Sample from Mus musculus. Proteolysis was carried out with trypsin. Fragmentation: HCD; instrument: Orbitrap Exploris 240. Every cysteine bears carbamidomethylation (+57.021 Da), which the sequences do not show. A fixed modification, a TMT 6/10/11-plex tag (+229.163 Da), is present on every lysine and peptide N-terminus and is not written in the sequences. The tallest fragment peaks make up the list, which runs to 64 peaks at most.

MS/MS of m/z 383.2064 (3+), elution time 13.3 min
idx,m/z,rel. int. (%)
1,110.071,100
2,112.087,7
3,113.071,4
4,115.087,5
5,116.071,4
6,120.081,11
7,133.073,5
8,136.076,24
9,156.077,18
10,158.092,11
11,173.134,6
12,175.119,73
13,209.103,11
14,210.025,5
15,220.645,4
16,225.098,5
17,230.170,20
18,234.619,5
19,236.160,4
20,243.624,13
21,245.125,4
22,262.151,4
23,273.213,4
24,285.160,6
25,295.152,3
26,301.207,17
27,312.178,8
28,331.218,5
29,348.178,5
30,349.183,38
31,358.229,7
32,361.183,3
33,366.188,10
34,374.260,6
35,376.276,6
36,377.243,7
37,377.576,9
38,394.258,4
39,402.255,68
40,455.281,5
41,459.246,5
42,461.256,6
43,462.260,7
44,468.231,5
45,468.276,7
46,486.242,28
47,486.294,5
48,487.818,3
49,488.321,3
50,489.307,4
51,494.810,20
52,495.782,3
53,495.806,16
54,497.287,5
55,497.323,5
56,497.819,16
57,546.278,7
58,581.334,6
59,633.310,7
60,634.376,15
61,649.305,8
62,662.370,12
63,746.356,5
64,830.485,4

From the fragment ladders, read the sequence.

At charge 3+, a precursor m/z of 383.2064 gives a neutral mass of 1146.597 Da.

y ions in order from the C-terminus, measured from water plus a proton (19.018):
y1 175.119: +156.101 = R
y2 262.151: +87.032 = S
y3 349.183: +87.032 = S
y4 486.242: +137.059 = H
y5 649.305: +163.063 = Y
y6 746.356: +97.051 = P
Final y -> MH+: 401.25 = a gap, perhaps A + T, after taking off the terminal +229.16

b series | from N-terminus | start H+ (1.007):
b1 301.207: +300.200 = A with the terminal +229.16
b2 402.255: +101.048 = T
b4 662.370: +260.115 = a gap, perhaps L/I + M(+15.99), or P + Y

With a calculated mass of 1146.598 Da, ATPYHSSR is the matched peptide.

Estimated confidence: very strong, 99%
Labelled peaks:
110.071	Imm-H
112.087	Imm-R-NH3
136.076	Imm-Y
158.092	y1-NH3
175.119	y1
225.098	int. HS
230.170	whole tag
234.619	y4-H2O^2
243.624	y4^2
245.125	y2-NH3
262.151	y2
273.213	a1
301.207	b1
349.183	y3
374.260	a2
402.255	b2
468.231	y4-H2O
486.242	y4
634.376	a4
649.305	y5
662.370	b4
746.356	y6